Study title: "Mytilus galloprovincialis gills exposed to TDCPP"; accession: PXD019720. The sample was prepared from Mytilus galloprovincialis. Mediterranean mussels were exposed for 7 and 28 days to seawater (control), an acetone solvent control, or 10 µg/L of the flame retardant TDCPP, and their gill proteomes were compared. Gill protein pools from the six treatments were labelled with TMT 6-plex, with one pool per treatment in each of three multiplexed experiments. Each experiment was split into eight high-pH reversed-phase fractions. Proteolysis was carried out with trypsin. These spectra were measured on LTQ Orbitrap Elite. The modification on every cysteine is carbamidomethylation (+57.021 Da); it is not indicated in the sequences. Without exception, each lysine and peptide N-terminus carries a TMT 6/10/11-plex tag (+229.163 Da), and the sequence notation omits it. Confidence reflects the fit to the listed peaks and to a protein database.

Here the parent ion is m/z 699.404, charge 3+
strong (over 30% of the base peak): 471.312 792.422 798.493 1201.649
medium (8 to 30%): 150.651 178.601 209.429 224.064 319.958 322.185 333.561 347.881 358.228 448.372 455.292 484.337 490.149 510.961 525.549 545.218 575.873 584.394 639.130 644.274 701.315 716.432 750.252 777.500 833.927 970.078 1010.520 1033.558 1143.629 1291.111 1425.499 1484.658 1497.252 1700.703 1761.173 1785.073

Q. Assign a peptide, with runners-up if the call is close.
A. QLIVDPPAIQIVEEFR (very strong)

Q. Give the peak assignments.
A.
| m/z | ion |
|---|---|
| 322.185 | y2 |
| 792.422 | y6 |
| 1033.558 | y8 |
| 1201.649 | y10 |
| 358.228 | b1 |
| 471.312 | b2 |
| 584.394 | b3 |
| 798.493 | b5 |

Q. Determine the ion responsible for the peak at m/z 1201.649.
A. mz=1201.649; ion=y10; description=the last 10 residues (PAIQIVEEFR), charge 1+

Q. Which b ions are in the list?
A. b1, b2, b3 and b5.

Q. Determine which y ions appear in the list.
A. y2, y6, y8 and y10.